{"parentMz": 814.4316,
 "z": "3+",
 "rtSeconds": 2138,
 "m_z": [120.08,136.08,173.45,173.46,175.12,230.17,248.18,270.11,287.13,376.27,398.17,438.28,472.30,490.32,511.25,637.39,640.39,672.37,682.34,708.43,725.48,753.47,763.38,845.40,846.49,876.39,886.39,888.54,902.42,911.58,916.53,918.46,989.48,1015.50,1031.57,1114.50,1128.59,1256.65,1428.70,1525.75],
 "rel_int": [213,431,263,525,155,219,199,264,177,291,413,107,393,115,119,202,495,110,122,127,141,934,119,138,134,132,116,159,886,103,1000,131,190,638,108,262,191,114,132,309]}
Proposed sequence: [+229.1629]-EIPALYPGDQLLGYC[+57.0215]SLFR
Reliability: high
Molecular formula: C110[13C]4H174N25[15N]O31S; Precursor mass error: +2.7 ppm; Matched intensity: 70%; Cleavages seen: 12 of 18; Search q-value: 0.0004; Protein's organism: Homo sapiens; Measured neutral mass: 2440.273 Da
Marked peaks: 120.08 is imm(F), 136.08 is imm(Y), 175.12 is y1, 230.17 is intact tag, 270.11 is internal PGD, 398.17 is internal PGDQ, 472.30 is b2, 511.25 is internal PGDQL, 640.39 is b4, 682.34 is y5, 725.48 is a5, 753.47 is b5, 763.38 is y13++, 845.40 is y6, 888.54 is a6, 902.42 is y7, 916.53 is b6, 1015.50 is y8, 1128.59 is y9, 1256.65 is y10, 1428.70 is y12, 1525.75 is y13

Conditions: Sample source (organism): Homo sapiens. Protein digestion was performed with trypsin. MS instrument: Orbitrap Fusion | fragmentation: HCD.